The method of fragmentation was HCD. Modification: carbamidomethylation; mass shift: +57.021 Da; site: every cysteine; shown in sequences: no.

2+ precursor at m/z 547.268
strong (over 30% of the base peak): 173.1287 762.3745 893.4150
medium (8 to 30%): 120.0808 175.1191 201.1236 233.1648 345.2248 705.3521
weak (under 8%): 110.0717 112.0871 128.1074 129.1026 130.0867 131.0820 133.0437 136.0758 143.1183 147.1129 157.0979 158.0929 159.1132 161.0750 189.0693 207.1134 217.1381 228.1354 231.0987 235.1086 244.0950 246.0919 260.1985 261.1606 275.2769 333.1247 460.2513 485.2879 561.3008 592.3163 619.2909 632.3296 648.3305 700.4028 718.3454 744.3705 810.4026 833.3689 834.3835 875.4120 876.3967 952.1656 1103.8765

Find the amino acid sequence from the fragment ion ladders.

With a charge of 2+, the precursor at m/z 547.268 amounts to 1092.521 Da as a neutral molecule.

The y ladder begins at 19.018 (water plus a proton) and is read from the C-terminus:
y1 175.1191: +156.1013 = R
y3 345.2248: +170.1057 = tentatively A + V, or G + L/I, order unknown
y4 460.2513: +115.0265 = D
y5 561.3008: +101.0495 = T
y6 648.3305: +87.0297 = S
y7 705.3521: +57.0216 = G
y8 762.3745: +57.0224 = G
y9 893.4150: +131.0405 = M
Mass difference, last y ion to MH+: 200.11 = tentatively L/I + S, or T + V, order unknown

Combined: {200.11}MGGSTD{170.1057}R. These steps give only the mass of each gap.

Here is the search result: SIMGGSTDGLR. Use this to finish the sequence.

The gap of 200.11 is SI, calculated 200.116.
The gap of 170.1057 is GL, calculated 170.106.
Peptide mass: 1092.523 Da (calculated).

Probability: 0.99
Fragment matches: 112.0871 -> imm(R-17) | 158.0929 -> y1-17 | 161.0750 -> internal MG-28 | 173.1287 -> a2 | 175.1191 -> y1 | 189.0693 -> internal MG | 201.1236 -> b2 | 246.0919 -> internal MGG | 333.1247 -> internal MGGS | 345.2248 -> y3 | 460.2513 -> y4 | 561.3008 -> y5 | 648.3305 -> y6 | 705.3521 -> y7 | 744.3705 -> y8-18 | 762.3745 -> y8 | 875.4120 -> y9-18 | 876.3967 -> y9-17 | 893.4150 -> y9